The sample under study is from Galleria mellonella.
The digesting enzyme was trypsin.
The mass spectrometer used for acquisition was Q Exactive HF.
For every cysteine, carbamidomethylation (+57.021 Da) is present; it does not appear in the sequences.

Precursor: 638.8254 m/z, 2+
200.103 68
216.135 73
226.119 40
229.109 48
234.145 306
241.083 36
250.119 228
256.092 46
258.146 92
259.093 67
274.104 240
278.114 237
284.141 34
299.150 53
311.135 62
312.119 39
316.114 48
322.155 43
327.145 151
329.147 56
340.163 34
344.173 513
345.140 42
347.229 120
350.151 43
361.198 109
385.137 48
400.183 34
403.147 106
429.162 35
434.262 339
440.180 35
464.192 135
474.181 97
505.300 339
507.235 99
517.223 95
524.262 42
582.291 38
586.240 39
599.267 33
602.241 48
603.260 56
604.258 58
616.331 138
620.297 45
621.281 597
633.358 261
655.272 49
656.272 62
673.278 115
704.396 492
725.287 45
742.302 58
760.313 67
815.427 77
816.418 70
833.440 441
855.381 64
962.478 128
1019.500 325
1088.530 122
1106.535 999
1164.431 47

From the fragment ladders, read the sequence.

The uncharged mass of the precursor at m/z 638.8254 (2+) is 1275.636 Da.

The y ions, taken from the C-terminus, build up from water plus a proton (19.018):
y2 234.145: +215.127 = a gap that may be K + S (this step gives no order)
y3 347.229: +113.084 = L/I
y4 434.262: +87.033 = S
y5 505.300: +71.038 = A
y6 633.358: +128.058 = Q
y7 704.396: +71.038 = A
y8 833.440: +129.044 = E
y9 962.478: +129.038 = E
y10 1019.500: +57.022 = G
y11 1106.535: +87.035 = S
Subtract the last y ion from the whole peptide (MH+): 170.11 = a gap that may be A + V, or G + L/I (this step gives no order)

Sequence with mass gaps: [170.11 Da]SGEEAQASL[215.127 Da]. Read L as L or I.

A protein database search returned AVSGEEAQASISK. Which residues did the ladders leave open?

170.11 = AV (calculated 170.106)
215.127 = SK (calculated 215.127)
Its calculated mass is 1275.631 Da, and the precursor gives 1275.636.

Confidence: 0.99
Peak annotations:
y11: 1106.54
y7: 704.40
y8: 833.44
y5: 505.30
y4: 434.26
y10: 1019.50
y2: 234.15
y6: 633.36
internal-SGE: 274.10
y6-NH3: 616.33
y9: 962.48
y11-H2O: 1088.53
y3: 347.23
internal-SGEE: 403.15
b3: 258.15
y8-H2O: 815.43
y2-H2O: 216.14
y8-NH3: 816.42
internal-AQ: 200.10
internal-EE: 259.09
internal-EAQ-H2O: 311.14
internal-EAQ: 329.15
internal-GEE: 316.11
internal-SGE-H2O: 256.09
internal-EE-H2O: 241.08
internal-EAQA: 400.18